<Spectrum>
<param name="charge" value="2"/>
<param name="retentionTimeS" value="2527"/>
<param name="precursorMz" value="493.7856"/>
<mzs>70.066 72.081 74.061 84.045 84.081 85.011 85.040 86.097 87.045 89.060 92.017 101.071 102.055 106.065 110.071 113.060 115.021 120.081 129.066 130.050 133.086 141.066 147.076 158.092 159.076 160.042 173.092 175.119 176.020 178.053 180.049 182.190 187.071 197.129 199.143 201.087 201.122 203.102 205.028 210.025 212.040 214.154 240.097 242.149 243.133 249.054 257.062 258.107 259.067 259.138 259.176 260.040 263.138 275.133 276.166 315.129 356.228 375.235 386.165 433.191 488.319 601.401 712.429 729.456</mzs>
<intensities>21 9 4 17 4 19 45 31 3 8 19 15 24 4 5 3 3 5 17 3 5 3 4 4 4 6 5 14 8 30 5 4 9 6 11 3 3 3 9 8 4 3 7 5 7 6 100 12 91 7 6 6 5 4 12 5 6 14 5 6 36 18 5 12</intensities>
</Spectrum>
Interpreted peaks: y1 at 175.119, y2 at 276.166, y3 at 375.235, y4 at 488.319, y5 at 601.401, y6 at 729.456, b2 at 129.066, b3 at 258.107, b4 at 386.165, y1-NH3 at 158.092, y2-NH3 at 259.138, y6-NH3 at 712.429, y6-H2O^2 at 356.228, b3-H2O at 240.097, a2 at 101.071, internal GEQ at 315.129, imm. V at 72.081, imm. T at 74.061, imm. E-H2O at 84.045, imm. L/I at 86.097, imm. E at 102.055
Interpretation: AGEQILVTR - 0.99
PTMs: none; Calculated monoisotopic mass: 985.5556 Da; Precursor mass error: +1.0 ppm; Organism: Mycolicibacterium smegmatis; Order taken from the database: A1-G2

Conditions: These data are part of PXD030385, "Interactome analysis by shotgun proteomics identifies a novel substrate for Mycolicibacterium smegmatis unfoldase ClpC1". The biological material was derived from Mycolicibacterium smegmatis MC2 155. Digested with trypsin. Spectra were acquired on Q Exactive.